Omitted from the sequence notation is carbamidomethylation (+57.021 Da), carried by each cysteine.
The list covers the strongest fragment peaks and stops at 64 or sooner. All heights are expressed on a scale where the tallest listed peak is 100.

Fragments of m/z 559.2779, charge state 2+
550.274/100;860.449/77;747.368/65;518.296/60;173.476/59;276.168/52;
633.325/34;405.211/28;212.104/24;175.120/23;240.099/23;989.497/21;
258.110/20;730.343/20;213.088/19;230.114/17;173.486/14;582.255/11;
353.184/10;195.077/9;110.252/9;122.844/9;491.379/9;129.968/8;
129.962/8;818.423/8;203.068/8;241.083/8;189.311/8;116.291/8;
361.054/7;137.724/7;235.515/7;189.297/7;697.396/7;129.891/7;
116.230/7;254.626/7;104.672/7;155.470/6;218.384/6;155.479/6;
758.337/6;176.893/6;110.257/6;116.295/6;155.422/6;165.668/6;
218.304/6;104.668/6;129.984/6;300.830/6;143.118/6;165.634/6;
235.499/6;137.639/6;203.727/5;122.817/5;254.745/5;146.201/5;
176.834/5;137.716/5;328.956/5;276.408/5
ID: QELNDLETR
P(correct): 99%
Not ruled out: nothing close
Molecular formula: C45H76N14O19 | Monoisotopic mass: 1116.5411 Da | Precursor error: +0.1 ppm | Intensity explained: 58% | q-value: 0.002 | Taxon: Nitratidesulfovibrio vulgaris | Measured neutral mass: 1116.541 Da | Order not shown by the fragments: none
Peaks accounted for: 175.120 is y1+ +R, 276.168 is y2+ +T, 405.211 is y3+ +E, 518.296 is y4+ +L, 633.325 is y5+ +D, 747.368 is y6+ +N, 860.449 is y7+ +L, 989.497 is y8+ +E, 258.110 is b2+ +QE, 730.343 is y6-NH3+, 240.099 is b2-H2O+, 241.083 is b2-NH3+, 353.184 is b3-H2O+, 582.255 is b5-H2O+, 230.114 is a2+, 550.274 is precursor-H2O++

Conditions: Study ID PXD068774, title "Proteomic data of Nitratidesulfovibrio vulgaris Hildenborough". The sample was taken from Nitratidesulfovibrio vulgaris str. Hildenborough. enzyme=trypsin. MS instrument: Orbitrap Fusion | fragmentation: HCD.